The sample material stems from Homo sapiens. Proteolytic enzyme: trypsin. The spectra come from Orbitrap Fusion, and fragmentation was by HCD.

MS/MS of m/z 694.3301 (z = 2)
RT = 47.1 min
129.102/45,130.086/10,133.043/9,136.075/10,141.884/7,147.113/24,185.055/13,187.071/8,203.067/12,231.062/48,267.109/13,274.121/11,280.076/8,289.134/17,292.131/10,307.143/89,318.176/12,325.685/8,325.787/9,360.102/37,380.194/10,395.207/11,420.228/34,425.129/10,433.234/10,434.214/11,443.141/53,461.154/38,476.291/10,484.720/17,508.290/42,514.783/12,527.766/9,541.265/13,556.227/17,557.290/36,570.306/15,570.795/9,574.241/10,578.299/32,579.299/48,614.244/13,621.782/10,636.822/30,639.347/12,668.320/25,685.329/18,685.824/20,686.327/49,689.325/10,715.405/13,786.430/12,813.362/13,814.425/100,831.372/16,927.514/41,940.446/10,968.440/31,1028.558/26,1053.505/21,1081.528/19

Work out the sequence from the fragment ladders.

With m/z 694.3301 and charge 2+, the precursor has a neutral mass of 1386.646 Da.

y series, read from the C-terminus, beginning at water plus a proton (19.018):
y1 147.113: +128.095 = K
y2 307.143: +160.030 = C(+57.02)
y3 420.228: +113.085 = L/I
y4 557.290: +137.062 = H
y5 686.327: +129.037 = E
y6 814.425: +128.098 = K
y7 927.514: +113.089 = L/I
y8 1028.558: +101.044 = T
From the last y ion up to MH+: 359.09 = a stretch that the mass alone does not identify

b series, N-terminal residue first, counted from a proton (1.007):
b2 231.062: +230.055 = maybe D + D
b3 360.102: +129.040 = E
b4 461.154: +101.052 = T
b5 574.241: +113.087 = L/I
b7 831.372: +257.131 = a gap, perhaps A + W, or E + K, or R + T
b8 968.440: +137.068 = H
b9 1081.528: +113.088 = L/I
Beyond the last b ion, up to the whole peptide (MH+, less water): 288.11 = a gap, perhaps C(+57.02) + K

Putting the steps together: <230.055>ETLKEHLC(cam)K. This is not a full sequence. Leu and Ile weigh the same, so both are written L.

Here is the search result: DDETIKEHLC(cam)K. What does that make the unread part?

230.055 Da is DD, whose residues add up to 230.054.
Calculated mass 1386.645 Da; observed 1386.646 Da.

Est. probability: 99%
Peaks accounted for: 147.113 = y1+; 307.143 = y2+; 420.228 = y3+; 557.290 = y4+; 686.327 = y5+; 814.425 = y6+; 927.514 = y7+; 1028.558 = y8+; 514.783 = y8++; 579.299 = y9++; 636.822 = y10++; 231.062 = b2+; 360.102 = b3+; 461.154 = b4+; 574.241 = b5+; 831.372 = b7+; 968.440 = b8+; 484.720 = b8++; 1081.528 = b9+; 541.265 = b9++; 129.102 = y1-H2O+; 130.086 = y1-NH3+; 289.134 = y2-H2O+; 668.320 = y5-H2O+; 570.306 = y9-H2O++; 570.795 = y9-NH3++; 443.141 = b4-H2O+; 556.227 = b5-H2O+; 813.362 = b7-H2O+; 203.067 = a2+; 685.329 = p-H2O++; 685.824 = p-NH3++; 267.109 = EH internal; 274.121 = LC(cam) internal; 380.194 = EHL internal; 395.207 = KEH internal; 508.290 = IKEH internal; 133.043 = C(cam) immonium